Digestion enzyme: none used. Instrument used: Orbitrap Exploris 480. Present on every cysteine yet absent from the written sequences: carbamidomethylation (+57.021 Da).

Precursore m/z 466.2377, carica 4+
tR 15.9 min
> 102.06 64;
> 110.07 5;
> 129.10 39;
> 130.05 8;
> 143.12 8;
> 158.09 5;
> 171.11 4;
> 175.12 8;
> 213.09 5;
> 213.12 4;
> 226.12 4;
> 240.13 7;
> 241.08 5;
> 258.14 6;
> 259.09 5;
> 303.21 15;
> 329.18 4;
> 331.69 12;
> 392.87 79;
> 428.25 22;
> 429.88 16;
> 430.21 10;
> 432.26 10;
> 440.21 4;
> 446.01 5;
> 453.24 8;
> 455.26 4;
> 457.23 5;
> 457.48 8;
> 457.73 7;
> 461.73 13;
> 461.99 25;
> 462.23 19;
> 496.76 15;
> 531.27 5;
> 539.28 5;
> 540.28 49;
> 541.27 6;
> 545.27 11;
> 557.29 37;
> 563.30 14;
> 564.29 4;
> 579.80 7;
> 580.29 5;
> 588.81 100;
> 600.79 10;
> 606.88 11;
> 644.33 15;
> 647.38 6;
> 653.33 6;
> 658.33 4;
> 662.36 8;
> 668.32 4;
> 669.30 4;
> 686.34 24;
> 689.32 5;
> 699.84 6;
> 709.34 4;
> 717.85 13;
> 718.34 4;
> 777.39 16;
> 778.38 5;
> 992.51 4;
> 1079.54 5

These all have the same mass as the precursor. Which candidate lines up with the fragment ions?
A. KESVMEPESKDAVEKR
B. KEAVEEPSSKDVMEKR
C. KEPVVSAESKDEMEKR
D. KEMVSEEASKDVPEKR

Select B (KEAVEEPSSKDVMEKR).

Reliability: 99%
Matched peaks:
175.12: y1
303.21: y2
432.26: y3
563.30: y4
662.36: y5
331.69: y5++
777.39: y6
992.51: y8
496.76: y8++
1079.54: y9
540.28: y9++
588.81: y10++
392.87: y10+++
653.33: y11++
717.85: y12++
258.14: b2
329.18: b3
428.25: b4
557.29: b5
686.34: b6
600.79: b11++
158.09: y1-NH3
531.27: y9-H2O++
579.80: y10-H2O++
580.29: y10-NH3++
644.33: y11-H2O++
709.34: y12-NH3++
240.13: b2-H2O
539.28: b5-H2O
668.32: b6-H2O
669.30: b6-NH3
461.73: prec-H2O++++
461.99: prec-NH3++++
143.12: AV-CO internal
171.11: AV internal
102.06: E immonium
462.23: prec-NH3++++ iso1